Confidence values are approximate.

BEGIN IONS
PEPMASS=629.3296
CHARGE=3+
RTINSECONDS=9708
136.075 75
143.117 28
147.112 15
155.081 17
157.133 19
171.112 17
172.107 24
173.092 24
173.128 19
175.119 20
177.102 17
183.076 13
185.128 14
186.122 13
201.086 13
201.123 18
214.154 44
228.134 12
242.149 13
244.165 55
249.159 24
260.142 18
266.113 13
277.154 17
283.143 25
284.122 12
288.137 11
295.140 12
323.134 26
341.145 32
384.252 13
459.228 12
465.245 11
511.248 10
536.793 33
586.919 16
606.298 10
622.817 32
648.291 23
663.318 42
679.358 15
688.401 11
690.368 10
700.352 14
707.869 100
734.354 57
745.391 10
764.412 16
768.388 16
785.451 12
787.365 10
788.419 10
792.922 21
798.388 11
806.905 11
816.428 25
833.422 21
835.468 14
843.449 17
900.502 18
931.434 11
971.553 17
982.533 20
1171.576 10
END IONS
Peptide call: EATGLGLGDAK(cam)AMVEAAPK (70%)
Neutral mass: 1884.967 Da
Peaks accounted for: 707.869 = y14^2+; 244.165 = y2; 536.793 = y10^2+; 622.817 = y12^2+; 341.145 = b4-H2O; 816.428 = y8; 173.092 = a2; 792.922 = y16^2+; 843.449 = y17^2+; 764.412 = y15^2+; 147.112 = y1; 679.358 = y13^2+; 201.086 = b2; 183.076 = b2-H2O; 284.122 = b3-H2O; 228.134 = GLG internal; 745.391 = y7; 511.248 = b6-H2O

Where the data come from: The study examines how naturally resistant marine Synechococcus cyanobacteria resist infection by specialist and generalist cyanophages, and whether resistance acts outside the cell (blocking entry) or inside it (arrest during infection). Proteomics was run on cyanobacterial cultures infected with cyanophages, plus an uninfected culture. Sample details: organism: Synechococcus; treatment: cyanophage infection. Enzyme used for proteolysis: trypsin. The measurements used Q Exactive as the mass spectrometer and HCD for fragmentation.